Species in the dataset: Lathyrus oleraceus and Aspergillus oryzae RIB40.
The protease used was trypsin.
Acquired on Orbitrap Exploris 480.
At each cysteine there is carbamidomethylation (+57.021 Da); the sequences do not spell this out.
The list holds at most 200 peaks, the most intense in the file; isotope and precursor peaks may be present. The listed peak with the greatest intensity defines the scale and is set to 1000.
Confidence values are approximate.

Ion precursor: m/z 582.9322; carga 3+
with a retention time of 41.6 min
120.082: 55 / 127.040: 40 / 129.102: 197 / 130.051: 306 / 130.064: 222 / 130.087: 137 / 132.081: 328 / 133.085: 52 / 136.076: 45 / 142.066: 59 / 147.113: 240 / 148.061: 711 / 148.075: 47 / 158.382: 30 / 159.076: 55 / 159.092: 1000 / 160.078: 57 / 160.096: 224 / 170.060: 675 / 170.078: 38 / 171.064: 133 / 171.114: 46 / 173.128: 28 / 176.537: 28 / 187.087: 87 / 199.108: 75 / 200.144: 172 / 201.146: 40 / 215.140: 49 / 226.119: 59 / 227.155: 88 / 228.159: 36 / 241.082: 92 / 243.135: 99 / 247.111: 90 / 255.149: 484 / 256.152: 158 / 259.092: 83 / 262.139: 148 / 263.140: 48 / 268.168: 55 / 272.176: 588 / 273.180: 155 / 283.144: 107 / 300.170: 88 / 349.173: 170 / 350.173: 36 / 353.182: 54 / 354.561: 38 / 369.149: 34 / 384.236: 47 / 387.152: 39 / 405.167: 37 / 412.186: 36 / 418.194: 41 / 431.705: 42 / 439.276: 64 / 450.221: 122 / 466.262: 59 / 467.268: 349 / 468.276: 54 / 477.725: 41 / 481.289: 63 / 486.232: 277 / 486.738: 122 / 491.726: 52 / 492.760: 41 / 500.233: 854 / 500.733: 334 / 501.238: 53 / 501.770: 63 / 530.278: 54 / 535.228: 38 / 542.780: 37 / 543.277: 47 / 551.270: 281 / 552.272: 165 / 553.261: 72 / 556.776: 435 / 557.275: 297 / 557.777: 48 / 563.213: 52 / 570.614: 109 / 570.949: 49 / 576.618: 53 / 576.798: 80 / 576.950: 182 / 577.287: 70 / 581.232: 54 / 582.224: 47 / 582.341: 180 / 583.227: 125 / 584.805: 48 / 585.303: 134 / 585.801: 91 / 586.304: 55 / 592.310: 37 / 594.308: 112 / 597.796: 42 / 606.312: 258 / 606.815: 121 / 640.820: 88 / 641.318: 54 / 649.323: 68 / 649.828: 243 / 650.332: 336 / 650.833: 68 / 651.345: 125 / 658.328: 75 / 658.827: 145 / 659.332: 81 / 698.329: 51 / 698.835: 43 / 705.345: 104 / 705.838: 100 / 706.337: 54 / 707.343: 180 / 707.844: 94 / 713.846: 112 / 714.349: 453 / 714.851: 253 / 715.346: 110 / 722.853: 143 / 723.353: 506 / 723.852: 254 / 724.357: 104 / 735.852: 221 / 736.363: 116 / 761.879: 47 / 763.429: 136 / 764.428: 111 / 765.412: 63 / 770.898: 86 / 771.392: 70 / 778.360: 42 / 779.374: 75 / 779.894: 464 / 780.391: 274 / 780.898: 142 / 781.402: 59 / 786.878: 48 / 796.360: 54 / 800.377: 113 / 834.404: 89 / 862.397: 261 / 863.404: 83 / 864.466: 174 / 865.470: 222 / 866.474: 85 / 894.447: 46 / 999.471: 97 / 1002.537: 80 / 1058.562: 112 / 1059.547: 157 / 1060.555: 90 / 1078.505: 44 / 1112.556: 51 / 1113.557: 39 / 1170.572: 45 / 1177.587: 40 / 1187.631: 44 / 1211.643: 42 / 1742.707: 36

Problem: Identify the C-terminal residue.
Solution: E, that is, glutamate.

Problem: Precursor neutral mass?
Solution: 1745.775 Da [(m/z − 1.00728) × 3].

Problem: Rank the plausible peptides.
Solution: RINCGNFHLVSDGEE 99%

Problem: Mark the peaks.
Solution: b8 2+ (500.233), y1 (148.061), b9 2+ (556.776), b11 2+ isotope (650.332), b8 2+ isotope (500.733), y1-H2O (130.051), b9 2+ isotope (557.275), b7 (862.397), b10 2+ (606.312), b11 2+ (649.828), b13 2+ (735.852), b12 2+ (707.343), b10 2+ isotope (606.815), b14 2+ (800.377), b8 (999.471), b12 2+ isotope (707.844), a7 (834.404), b11-H2O 2+ (640.820), y2-H2O (259.092), b7 isotope (863.404), b11 2+ 2nd isotope (650.833), Imm-F (120.082), b11-H2O 2+ isotope (641.318), b8 2+ 2nd isotope (501.238), b8-NH3 2+ (491.726), b9 (1112.556), b12-H2O 2+ (698.329), b9 2+ 2nd isotope (557.777), b3 (384.236), b12-H2O 2+ isotope (698.835), b10-NH3 2+ (597.796), b7 2+ (431.705), b9 isotope (1113.557)

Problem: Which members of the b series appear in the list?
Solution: b3, b7, b8, b9, b10, b11, b12, b13 and b14.